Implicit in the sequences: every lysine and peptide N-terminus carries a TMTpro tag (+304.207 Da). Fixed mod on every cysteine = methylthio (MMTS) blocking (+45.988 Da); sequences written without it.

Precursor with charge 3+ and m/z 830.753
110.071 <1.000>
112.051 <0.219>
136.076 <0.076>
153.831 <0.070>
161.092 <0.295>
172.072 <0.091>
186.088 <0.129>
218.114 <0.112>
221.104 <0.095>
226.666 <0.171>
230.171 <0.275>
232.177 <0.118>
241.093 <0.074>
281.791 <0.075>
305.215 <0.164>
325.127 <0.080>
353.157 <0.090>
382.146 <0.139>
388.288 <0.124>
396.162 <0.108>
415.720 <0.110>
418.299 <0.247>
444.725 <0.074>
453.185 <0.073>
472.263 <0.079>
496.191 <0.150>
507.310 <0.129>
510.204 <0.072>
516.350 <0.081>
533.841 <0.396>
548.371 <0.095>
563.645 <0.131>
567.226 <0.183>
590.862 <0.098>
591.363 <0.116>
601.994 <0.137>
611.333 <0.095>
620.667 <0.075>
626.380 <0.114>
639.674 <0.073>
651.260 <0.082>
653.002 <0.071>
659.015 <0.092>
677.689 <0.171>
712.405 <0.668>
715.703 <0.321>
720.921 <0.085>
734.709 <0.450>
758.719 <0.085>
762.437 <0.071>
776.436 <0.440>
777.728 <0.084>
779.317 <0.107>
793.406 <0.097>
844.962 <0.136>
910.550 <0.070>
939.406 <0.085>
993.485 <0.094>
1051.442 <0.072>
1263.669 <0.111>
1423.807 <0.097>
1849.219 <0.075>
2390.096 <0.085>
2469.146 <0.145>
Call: LKTDNAGDQHGGGGGGGGGAGAA - 90%
Modifications: only the fixed ones
Elemental formula: C89[13C]14H166N30[15N]4O37
Monoisotopic mass: 2489.2504 Da
Explained intensity: 43%
Cleavages seen: 9 of 22
From protein: Heterogeneous nuclear ribonucleoprotein L (HNRNPL, P14866)
Measured neutral mass: 2489.237 Da
Termini: one end was not made by the enzyme
Order taken from the database: K2-D4, G7-D8, G11-A20
Peak identities: 110.07: imm. H; 161.09: y2; 172.07: internal GGG; 186.09: internal GGA; 218.11: y3; 305.22: tag ion; 418.30: b1; 533.84: b4++; 590.86: b5++; 591.36: b5++ isotope; 626.38: b6++; 712.41: b8++; 776.44: b9++; 844.96: b10++; 939.41: y14; 1423.81: b8

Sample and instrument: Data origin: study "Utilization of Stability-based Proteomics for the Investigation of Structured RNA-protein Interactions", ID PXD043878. Source organism: Homo sapiens. Experimental condition: strain: LNCaP; material: nuclear lysate. The peptides come from proteins digested with trypsin. Instrument and fragmentation method: Orbitrap Exploris 480, HCD.